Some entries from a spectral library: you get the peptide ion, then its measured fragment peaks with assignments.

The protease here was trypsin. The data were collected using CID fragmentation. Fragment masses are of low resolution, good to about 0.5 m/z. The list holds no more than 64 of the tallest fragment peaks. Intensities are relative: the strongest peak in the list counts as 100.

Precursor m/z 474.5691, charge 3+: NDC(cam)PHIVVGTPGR
215.07	8	y2-NH3+
329.14	12	y3+
369.29	13	b6++
373.03	9	b3-NH3+
381.01	13	?
390.07	22	b3+
402.02	8	?
403.21	8	?
409.93	12	?
415.91	10	?
417.33	10	?
418.27	100	?
419.14	16	?
420.32	18	?
421.30	20	?
430.26	12	y4+
432.39	8	?
433.38	16	?
434.22	10	?
438.98	37	?
439.94	45	?
441.82	8	?
442.68	10	?
443.71	8	?
446.17	8	?
447.67	32	?
448.69	17	?
451.62	10	?
455.95	43	?
457.03	66	?
458.03	21	?
458.96	9	?
459.98	12	?
462.10	11	?
463.01	54	?
464.03	22	?
464.95	61	?
465.91	57	?
466.92	11	?
468.25	32	y9++ or b8++
468.89	23	?
487.24	29	y5+ or b4+
516.98	41	y10++
547.35	9	b10++
568.02	12	?
586.27	17	y6+
588.50	15	?
589.42	9	?
596.95	49	y11++
603.58	25	?
604.42	20	?
610.44	8	?
630.38	8	?
654.32	15	y12++
659.52	44	?
660.29	11	?
686.39	8	?
687.33	8	?
715.33	13	?
718.39	9	?
738.37	22	?
748.35	8	?
779.35	8	?
835.43	16	?
P(correct): 99%

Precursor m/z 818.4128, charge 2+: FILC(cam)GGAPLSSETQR
404.22	5	y3+
533.22	4	y4+
606.20	8	?
620.32	8	?
631.88	14	y12++
648.41	7	b6+
669.38	8	?
670.33	8	?
687.46	13	?
688.46	42	y13++
691.28	11	?
701.29	5	b7-H2O+
707.29	22	y6+
710.07	5	?
712.39	4	?
718.76	4	?
719.39	34	b7+
720.32	16	b7+ isotope
743.78	4	?
745.92	6	?
756.40	4	?
759.76	4	?
760.59	4	?
761.37	5	?
766.04	14	?
769.07	6	?
777.23	10	?
779.01	4	?
782.90	20	?
783.94	6	?
785.37	5	?
791.26	5	?
791.92	7	?
792.61	8	?
798.19	9	?
799.19	8	?
800.13	25	?
801.00	23	?
801.96	7	?
805.95	8	?
806.89	6	?
807.88	5	?
809.17	21	?
810.02	10	?
917.48	100	y8+
918.42	34	y8+ isotope
929.51	12	b9+
967.36	6	?
981.67	6	?
988.48	9	y9+
1017.47	5	?
1038.47	5	?
1045.58	11	y10+
1046.55	6	y10+ isotope
1073.56	10	?
1074.55	8	?
1102.58	23	y11+
1103.54	9	?
1150.49	5	?
1202.64	5	?
1203.72	5	?
1262.50	14	y12+
1263.64	7	y12+ isotope
1375.61	6	y13+
P(correct): 99%